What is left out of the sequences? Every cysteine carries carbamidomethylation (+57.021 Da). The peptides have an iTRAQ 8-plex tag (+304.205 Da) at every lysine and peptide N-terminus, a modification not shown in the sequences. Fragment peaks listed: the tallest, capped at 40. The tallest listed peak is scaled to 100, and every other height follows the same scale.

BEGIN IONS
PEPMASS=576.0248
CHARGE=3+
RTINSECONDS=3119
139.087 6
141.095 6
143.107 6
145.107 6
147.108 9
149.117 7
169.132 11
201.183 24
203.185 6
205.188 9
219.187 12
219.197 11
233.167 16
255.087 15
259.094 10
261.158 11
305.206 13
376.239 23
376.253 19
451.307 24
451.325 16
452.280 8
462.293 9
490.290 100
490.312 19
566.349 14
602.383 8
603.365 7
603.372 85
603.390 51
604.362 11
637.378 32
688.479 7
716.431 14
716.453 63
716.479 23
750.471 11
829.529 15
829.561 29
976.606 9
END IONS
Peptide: ANLILFLADK
Conf.: very high
Other candidates: n/a
Chemical formula: C67[13C]14H136N18[15N]2O20; Intensity explained: 49%; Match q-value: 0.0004; Protein match: Thioredoxin-like protein Clot (Ahy_A07g036163, A0A444Y1T0); Protein positions: 29-38; Species: Arachis hypogaea; Measured neutral mass: 1725.053 Da; Stretches of unproven order: none
Identified fragments: 490.29 = b2, 603.37 = b3, 716.45 = b4, 637.38 = y3, 376.25 = b1, 451.33 = y1, 829.53 = b5, 566.35 = y2, 261.16 = internal-LF, 750.47 = y4, 462.29 = a2, 976.61 = b6

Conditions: Organism(s): Arachis hypogaea. Sample details: run type: fraction series; material: shell; extract: high-pH reversed-phase peptide fraction; itraq channels: mixed treatment conditions. The digesting enzyme was trypsin. The instrument used was TripleTOF 5600.